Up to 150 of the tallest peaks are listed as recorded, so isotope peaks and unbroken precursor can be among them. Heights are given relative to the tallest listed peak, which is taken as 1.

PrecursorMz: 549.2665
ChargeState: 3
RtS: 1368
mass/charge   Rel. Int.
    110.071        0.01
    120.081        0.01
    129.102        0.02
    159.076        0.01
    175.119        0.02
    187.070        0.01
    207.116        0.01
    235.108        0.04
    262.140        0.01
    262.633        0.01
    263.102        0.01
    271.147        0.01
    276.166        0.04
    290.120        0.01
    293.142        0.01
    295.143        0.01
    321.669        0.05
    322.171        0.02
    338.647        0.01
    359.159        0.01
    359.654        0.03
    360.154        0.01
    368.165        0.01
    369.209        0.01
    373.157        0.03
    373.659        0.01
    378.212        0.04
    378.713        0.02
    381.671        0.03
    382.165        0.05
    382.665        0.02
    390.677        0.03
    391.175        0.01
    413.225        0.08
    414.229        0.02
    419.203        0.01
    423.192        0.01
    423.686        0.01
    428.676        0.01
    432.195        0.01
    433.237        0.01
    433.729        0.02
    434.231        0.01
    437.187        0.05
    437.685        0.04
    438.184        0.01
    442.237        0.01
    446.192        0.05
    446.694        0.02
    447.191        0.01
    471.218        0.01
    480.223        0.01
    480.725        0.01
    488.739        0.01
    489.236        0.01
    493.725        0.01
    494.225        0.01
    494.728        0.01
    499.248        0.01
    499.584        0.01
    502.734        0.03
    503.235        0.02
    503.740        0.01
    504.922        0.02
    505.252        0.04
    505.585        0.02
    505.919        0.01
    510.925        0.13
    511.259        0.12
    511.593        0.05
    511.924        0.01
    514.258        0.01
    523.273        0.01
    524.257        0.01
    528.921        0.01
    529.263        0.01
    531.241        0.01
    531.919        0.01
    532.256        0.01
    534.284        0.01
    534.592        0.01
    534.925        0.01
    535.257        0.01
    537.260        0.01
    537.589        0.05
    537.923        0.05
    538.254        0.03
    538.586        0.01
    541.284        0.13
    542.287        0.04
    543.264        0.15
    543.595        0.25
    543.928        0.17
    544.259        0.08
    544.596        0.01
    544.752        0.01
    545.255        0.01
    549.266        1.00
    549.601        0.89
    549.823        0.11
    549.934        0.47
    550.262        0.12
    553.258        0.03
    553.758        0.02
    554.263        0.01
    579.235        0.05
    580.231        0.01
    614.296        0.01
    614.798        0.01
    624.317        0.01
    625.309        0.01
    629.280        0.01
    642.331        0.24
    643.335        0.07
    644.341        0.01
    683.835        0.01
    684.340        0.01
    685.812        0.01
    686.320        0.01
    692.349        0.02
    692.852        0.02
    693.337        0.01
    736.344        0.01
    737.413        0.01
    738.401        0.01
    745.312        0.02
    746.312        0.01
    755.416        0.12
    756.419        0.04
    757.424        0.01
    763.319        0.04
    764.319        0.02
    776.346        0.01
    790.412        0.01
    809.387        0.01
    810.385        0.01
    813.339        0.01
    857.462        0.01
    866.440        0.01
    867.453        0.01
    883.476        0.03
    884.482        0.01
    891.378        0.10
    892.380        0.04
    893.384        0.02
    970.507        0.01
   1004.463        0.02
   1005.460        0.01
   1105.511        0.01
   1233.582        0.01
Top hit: DFRC(+57.02)PSQLTQHTR (confidence 0.99)
Chemical formula: C68H108N24O22S; Theoretical neutral mass: 1644.7791 Da; Matched intensity: 85%; Bonds covered: 12 of 12; Order not fixed by the main ion series: none
Peaks accounted for:
110.071	immonium H
120.081	immonium F
175.119	y1
207.116	y3^2+
235.108	a2
262.140	y4-18^2+
262.633	y4-17^2+
263.102	b2
271.147	y4^2+
276.166	y2
290.120	b4^2+
321.669	y5^2+
322.171	y5^2+ iso1
338.647	b5^2+
369.209	y6-18^2+
373.157	b6-18^2+
373.659	b6-18^2+ iso1
378.212	y6^2+
378.713	y6^2+ iso1
382.165	b6^2+
382.665	b6^2+ iso1
413.225	y3
414.229	y3 iso1
419.203	b3
433.237	y7-18^2+
433.729	y7-17^2+
434.231	y7-17^2+ iso1
437.187	b7-18^2+
437.685	b7-18^2+ iso1
438.184	b7-18^2+ iso2
442.237	y7^2+
446.192	b7^2+
446.694	b7^2+ iso1
493.725	b8-18^2+
494.225	b8-17^2+
494.728	b8-17^2+ iso1
502.734	b8^2+
503.235	b8^2+ iso1
503.740	b8^2+ iso2
510.925	y12^3+
511.259	y12^3+ iso1
511.593	y12^3+ iso2
511.924	y12^3+ iso3
523.273	y4-18
524.257	y4-17
534.284	y9^2+
541.284	y4
542.287	y4 iso1
543.264	precursor-18^3+
543.595	precursor-17^3+
543.928	precursor-17^3+ iso1
544.259	precursor-17^3+ iso2
544.596	precursor-17^3+ iso3
549.266	precursor^3+
549.601	precursor^3+ iso1
549.934	precursor^3+ iso2
553.258	b9^2+
553.758	b9^2+ iso1
554.263	b9^2+ iso2
579.235	b4
614.296	y10^2+
614.798	y10^2+ iso1
624.317	y5-18
625.309	y5-17
642.331	y5
643.335	y5 iso1
644.341	y5 iso2
683.835	y11-17^2+
684.340	y11-17^2+ iso1
685.812	b11^2+
686.320	b11^2+ iso1
692.349	y11^2+
692.852	y11^2+ iso1
736.344	b12^2+
745.312	b6-18
746.312	b6-18 iso1
755.416	y6
756.419	y6 iso1
757.424	y6 iso2
763.319	b6
764.319	b6 iso1
866.440	y7-17
883.476	y7
884.482	y7 iso1
891.378	b7
892.380	b7 iso1
893.384	b7 iso2
970.507	y8
1004.463	b8
1005.460	b8 iso1
1105.511	b9

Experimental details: Fragmentation type: HCD. Material: synthetic peptides.